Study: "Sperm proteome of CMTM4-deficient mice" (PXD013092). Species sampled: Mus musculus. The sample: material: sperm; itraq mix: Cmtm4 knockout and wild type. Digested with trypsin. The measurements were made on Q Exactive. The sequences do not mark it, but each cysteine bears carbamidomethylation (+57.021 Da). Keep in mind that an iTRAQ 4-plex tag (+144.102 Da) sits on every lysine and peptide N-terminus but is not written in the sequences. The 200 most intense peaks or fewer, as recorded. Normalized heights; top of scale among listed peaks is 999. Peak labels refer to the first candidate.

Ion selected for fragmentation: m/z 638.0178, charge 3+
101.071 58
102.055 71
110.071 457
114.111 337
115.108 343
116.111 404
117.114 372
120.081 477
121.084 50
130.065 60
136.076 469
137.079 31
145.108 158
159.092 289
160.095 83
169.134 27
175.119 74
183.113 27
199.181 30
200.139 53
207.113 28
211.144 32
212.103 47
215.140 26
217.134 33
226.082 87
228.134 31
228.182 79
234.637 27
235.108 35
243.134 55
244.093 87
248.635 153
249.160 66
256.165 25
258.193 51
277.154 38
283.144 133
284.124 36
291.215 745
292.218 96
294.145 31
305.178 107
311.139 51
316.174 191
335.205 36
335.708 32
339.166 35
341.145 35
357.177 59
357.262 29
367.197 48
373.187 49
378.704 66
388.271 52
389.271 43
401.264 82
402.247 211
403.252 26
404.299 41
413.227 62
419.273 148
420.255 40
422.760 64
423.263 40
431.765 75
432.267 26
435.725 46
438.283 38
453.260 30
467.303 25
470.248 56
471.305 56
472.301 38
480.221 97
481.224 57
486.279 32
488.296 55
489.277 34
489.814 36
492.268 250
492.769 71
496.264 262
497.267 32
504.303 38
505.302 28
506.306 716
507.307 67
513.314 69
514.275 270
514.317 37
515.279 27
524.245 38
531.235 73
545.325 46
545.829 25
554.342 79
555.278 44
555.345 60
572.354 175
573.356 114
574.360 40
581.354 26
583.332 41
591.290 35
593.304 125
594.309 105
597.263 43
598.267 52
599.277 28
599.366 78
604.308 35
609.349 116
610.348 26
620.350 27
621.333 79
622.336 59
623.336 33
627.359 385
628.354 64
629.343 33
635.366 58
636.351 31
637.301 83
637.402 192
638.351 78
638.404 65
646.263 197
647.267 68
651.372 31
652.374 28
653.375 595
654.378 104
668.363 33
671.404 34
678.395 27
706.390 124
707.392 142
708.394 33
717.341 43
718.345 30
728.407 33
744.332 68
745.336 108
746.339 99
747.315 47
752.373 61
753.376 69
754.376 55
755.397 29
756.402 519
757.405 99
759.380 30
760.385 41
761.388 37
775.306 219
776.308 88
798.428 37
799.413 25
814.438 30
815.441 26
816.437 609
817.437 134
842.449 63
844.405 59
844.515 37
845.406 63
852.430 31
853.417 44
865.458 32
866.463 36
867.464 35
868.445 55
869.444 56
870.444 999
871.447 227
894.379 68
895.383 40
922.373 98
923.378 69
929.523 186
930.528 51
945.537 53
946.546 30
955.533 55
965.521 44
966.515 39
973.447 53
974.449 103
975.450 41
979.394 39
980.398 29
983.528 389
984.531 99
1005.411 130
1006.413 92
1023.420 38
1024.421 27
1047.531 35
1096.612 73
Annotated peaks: imm. Q (101.071), imm. E (102.055), reporter (114.111), reporter (115.108), reporter (116.111), reporter (117.114), imm. F (120.081), imm. F+i (121.084), imm. Y (136.076), imm. Y+i (137.079), intact tag (145.108), internal NL-CO (200.139), internal FS-CO (207.113), internal NP (212.103), internal TL (215.140), internal EN-H2O (226.082), internal NL (228.134), internal FS (235.108), internal LE (243.134), internal EN (244.093), internal LY-CO (249.160), internal LY (277.154), internal YF-CO (283.144), y1 (291.215), y1+i (292.218), internal YF (311.139), b2 (316.174), internal LEN-H2O (339.166), internal LEN (357.177), y2-H2O (401.264), y2-NH3 (402.247), y2-NH3+i (403.252), b3 (413.227), y2 (419.273), a4 (486.279), y3-H2O (488.296), y3-NH3 (489.277), b4-H2O (496.264), b4-H2O+i (497.267), y3 (506.306), y3+i (507.307), b4 (514.275), b4+i (515.279), internal PTLEN (555.278), a5 (599.366), b5-H2O (609.349), b5-H2O+i (610.348), b5 (627.359), y4-H2O (635.366), y4-NH3 (636.351), y4 (653.375), y4+i (654.378), internal PTLENL (668.363), a6 (728.407), b6 (756.402), b6+i (757.405), y5-H2O (798.428), y5-NH3 (799.413), y5 (816.437), y5+i (817.437), a7 (842.449), b7-H2O (852.430), b7-NH3 (853.417), b7 (870.444), b7+i (871.447), y6 (929.523), y6+i (930.528), a8 (955.533), b8-H2O (965.521), b8 (983.528), b8+i (984.531), b9 (1096.612)
Leading candidate: GNPTLENLLYFSQK [0.99]
Calculated mass: 1911.0345 Da; Share of listed intensity explained: 59%; Cleavages seen: 12 of 13; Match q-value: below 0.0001; Source protein: Hyaluronidase-5 (Hyal5, Q812F3); Residues: 419-432; Taxon: Mus musculus; Precursor neutral mass: 1911.032 Da